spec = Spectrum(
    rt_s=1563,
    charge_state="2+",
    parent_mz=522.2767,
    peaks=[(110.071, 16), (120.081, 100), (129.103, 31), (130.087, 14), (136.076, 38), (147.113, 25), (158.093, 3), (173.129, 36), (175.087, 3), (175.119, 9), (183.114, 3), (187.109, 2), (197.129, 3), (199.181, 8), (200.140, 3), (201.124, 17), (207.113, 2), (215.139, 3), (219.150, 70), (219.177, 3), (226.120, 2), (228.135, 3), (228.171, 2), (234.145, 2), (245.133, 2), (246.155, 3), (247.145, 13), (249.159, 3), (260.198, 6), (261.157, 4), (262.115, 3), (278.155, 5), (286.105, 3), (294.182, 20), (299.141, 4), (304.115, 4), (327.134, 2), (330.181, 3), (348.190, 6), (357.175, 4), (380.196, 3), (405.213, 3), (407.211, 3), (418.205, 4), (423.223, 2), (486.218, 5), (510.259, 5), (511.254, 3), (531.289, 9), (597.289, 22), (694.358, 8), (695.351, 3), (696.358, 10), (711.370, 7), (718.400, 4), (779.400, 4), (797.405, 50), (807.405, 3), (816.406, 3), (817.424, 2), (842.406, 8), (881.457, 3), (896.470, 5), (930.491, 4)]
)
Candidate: FVTVSSEFK [99%]
PTMs: none
Chemical formula: C49H74N10O15
Monoisotopic mass: 1042.5335 Da
Measured neutral mass: 1042.539 Da
Stretches of unproven order: none
Annotation: 147.113: y_1, 294.182: y_2, 423.223: y_3, 510.259: y_4, 597.289: y_5, 696.358: y_6, 797.405: y_7, 896.470: y_8, 247.145: b_2, 348.190: b_3, 129.103: y_1-H2O, 130.087: y_1-NH3, 405.213: y_3-H2O, 779.400: y_7-H2O, 330.181: b_3-H2O, 219.150: a_2, 173.129: VT-CO internal, 183.114: VT-H2O internal, 187.109: VS internal, 201.124: VT internal, 286.105: SSE-H2O internal, 304.115: SSE internal, 120.081: imm. F

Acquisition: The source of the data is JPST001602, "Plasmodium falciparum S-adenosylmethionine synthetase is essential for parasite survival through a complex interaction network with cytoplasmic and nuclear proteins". Sample conditions: organism: Plasmodium falciparum; strain: NF54; extract: streptavidin pull-down of biotinylated proteins; method: nanoLC-MS/MS Orbitrap Exploris 480 DDA positive mode. The proteins had been digested by trypsin. The fragmentation method was HCD.